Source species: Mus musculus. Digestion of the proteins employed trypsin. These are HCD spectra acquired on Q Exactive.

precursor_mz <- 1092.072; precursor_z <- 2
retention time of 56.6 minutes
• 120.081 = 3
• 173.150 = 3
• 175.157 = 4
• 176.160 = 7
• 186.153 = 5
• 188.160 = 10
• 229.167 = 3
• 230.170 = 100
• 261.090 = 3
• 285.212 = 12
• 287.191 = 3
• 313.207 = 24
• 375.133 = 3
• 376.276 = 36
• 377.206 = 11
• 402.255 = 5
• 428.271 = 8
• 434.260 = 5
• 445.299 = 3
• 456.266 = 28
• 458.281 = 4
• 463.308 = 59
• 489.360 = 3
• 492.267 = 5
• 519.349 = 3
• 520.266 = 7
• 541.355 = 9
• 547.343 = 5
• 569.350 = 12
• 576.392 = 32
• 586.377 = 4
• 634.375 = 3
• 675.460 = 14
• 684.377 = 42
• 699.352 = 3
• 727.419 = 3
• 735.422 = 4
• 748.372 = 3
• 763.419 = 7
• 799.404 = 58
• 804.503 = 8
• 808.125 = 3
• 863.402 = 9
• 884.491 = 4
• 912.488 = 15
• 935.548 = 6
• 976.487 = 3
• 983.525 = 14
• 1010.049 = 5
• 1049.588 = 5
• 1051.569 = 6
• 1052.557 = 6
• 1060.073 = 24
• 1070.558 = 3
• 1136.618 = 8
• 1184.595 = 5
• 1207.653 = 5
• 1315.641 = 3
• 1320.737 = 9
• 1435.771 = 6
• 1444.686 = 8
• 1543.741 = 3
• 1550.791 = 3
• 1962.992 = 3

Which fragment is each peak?
* 230.170 = whole tag
* 463.308 = y2
* 799.404 = b5-64
* 684.377 = b4-64
* 376.276 = y1
* 576.392 = y3
* 456.266 = b2-64
* 1060.073 = parent-64^2
* 912.488 = b6-64
* 983.525 = b7-64
* 675.460 = y4
* 569.350 = b3-64
* 377.206 = b1
* 1320.737 = y10
* 863.402 = b5
* 1136.618 = y8
* 1444.686 = b11-64
* 804.503 = y5
* 520.266 = b2
* 1435.771 = y11
* 935.548 = y6
* 1207.653 = y9
* 1184.595 = b9-64
* 492.267 = a2
* 1049.588 = y7
* 976.487 = b6
* 748.372 = b4
* 1315.641 = b10-64
* 1550.791 = y12
* 375.133 = internal NME
* 1070.558 = b8-64
* 445.299 = y2-18

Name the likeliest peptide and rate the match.
[TMT6plex]-M[Oxidation]E[Methyl]IDDLASNMEVISK[TMT6plex] (high)